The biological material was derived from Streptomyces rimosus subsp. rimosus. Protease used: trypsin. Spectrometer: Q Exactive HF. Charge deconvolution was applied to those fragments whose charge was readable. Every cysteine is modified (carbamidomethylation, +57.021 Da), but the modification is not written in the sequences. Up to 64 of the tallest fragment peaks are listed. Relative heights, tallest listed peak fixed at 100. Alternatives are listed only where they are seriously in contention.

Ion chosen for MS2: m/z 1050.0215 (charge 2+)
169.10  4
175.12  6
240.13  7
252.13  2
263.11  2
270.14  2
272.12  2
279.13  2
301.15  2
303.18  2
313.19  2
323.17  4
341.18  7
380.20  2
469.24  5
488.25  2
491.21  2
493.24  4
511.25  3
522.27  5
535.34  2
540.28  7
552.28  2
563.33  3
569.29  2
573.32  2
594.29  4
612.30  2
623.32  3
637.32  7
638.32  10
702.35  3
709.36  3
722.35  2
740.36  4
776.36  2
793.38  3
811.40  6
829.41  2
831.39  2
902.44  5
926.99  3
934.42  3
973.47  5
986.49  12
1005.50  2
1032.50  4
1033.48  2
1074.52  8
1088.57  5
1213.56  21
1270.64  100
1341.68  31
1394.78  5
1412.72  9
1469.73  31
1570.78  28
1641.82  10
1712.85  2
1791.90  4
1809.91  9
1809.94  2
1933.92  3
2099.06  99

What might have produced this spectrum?
TSTPAATGAAPVTAAEEAAQGAR (99%)

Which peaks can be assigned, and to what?
169.10 -> int PA | 175.12 -> y1 | 240.13 -> int PAA | 252.13 -> int TPA-H2O | 270.14 -> int TPA | 272.12 -> b3-H2O | 301.15 -> int AATG | 303.18 -> y3 | 341.18 -> int TPAA | 469.24 -> int PAATGA | 511.25 -> b6-H2O | 573.32 -> y6 | 612.30 -> b7-H2O | 702.35 -> y7 | 740.36 -> b9-H2O | 811.40 -> b10-H2O | 829.41 -> b10 | 831.39 -> y8 | 902.44 -> y9 | 973.47 -> y10 | 1074.52 -> y11 | 1270.64 -> y13 | 1341.68 -> y14 | 1412.72 -> y15 | 1469.73 -> y16 | 1570.78 -> y17 | 1641.82 -> y18 | 1712.85 -> y19 | 1791.90 -> y20-H2O | 1809.91 -> y20

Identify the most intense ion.
The signal at m/z 1270.64 is annotated y13: the last 13 residues (PVTAAEEAAQGAR), charge 1+.

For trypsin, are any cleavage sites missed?
None were missed.